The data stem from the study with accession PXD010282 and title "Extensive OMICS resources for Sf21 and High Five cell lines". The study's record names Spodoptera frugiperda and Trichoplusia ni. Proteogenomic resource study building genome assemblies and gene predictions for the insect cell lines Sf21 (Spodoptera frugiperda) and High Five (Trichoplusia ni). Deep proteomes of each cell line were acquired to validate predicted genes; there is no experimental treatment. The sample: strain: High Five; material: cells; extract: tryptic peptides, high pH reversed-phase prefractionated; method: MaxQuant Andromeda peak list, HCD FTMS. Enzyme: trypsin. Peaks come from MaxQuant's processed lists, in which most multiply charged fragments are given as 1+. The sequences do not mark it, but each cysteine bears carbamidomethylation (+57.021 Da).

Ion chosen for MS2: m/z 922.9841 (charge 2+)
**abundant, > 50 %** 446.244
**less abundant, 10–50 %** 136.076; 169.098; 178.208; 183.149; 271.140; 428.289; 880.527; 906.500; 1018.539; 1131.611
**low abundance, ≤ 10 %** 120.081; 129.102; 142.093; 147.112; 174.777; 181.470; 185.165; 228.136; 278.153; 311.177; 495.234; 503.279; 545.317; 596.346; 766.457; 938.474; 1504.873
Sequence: VGNLACVISDASLVPAMK
Estimated confidence: high, 90%
Calculated monoisotopic mass: 1843.9536 Da; Error: +0.0 ppm; Matched intensity: 44%; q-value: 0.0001; Neutral mass: 1843.954 Da; Order taken from the database: V1-N3, L4-V7, I8-L13, P15-A16
Peak labels: 446.244 y4, 271.140 b3, 1131.611 y11, 169.098 internal PA, 278.153 y2, 545.317 y5, 228.136 internal NL, 147.112 y1, 129.102 a2